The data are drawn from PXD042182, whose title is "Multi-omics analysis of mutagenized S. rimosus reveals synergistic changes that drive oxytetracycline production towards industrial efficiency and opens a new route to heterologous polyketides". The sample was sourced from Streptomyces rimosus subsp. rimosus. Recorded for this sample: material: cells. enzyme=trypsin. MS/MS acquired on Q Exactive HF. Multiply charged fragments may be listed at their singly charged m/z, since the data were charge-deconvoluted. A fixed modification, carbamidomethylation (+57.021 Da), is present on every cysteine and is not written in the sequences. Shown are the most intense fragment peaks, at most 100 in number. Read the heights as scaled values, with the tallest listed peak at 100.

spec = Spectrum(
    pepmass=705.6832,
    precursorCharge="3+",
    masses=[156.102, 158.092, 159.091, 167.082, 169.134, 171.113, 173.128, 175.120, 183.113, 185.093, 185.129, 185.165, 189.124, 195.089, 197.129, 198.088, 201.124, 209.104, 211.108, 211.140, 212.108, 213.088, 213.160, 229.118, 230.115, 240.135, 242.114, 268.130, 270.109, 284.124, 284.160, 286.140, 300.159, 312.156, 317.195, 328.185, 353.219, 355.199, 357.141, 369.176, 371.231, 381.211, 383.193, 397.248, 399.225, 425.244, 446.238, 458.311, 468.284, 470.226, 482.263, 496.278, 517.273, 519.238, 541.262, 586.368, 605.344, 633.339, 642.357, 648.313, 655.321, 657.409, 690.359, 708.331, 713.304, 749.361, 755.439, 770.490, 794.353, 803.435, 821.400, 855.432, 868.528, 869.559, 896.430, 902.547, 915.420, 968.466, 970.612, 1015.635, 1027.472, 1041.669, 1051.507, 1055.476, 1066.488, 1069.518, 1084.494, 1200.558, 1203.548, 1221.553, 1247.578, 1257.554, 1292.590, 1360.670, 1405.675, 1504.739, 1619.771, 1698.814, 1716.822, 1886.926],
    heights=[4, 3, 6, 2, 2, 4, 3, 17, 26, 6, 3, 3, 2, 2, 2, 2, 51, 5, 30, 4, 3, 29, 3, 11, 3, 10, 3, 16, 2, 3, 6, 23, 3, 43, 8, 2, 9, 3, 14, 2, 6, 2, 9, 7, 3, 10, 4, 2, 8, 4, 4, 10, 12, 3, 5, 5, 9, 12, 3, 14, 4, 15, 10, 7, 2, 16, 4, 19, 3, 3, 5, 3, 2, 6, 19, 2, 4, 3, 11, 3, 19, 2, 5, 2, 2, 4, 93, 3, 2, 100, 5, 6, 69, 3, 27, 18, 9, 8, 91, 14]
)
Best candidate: EVGLPDVIAHGMFTMAEAAR
Posterior probability: 99%
Share of listed intensity explained: 74%
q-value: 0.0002
Protein: Bifunctional enoyl-CoA hydratase/phosphate acetyltransferase (SRIMR7_22195, A0ABY3Z3H2)
Protein's organism: Streptomyces rimosus
Residues the ladder does not order: E1-V2
Ion assignments: 175.12: y(1), 317.20: y(3), 446.24: y(4), 517.27: y(5), 648.31: y(6), 749.36: y(7), 896.43: y(8), 1027.47: y(9), 1084.49: y(10), 1221.55: y(11), 1292.59: y(12), 1405.68: y(13), 1504.74: y(14), 1619.77: y(15), 1716.82: y(16), 1886.93: y(18), 229.12: b(2), 286.14: b(3), 399.23: b(4), 496.28: b(5), 158.09: y(1)-NH3, 1066.49: y(10)-H2O, 1203.55: y(11)-H2O, 1698.81: y(16)-H2O, 211.11: b(2)-H2O, 268.13: b(3)-H2O, 381.21: b(4)-H2O, 201.12: a(2), 371.23: a(4), 468.28: a(5), 171.11: internal GL, 185.09: internal PD-CO, 185.13: internal IA, 185.17: internal VI-CO, 195.09: internal HG, 209.10: internal AH, 213.09: internal PD, 213.16: internal VI, 312.16: internal PDV, 328.19: internal DVI, 383.19: internal GLPD, 425.24: internal LPDV, 633.34: internal PDVIAH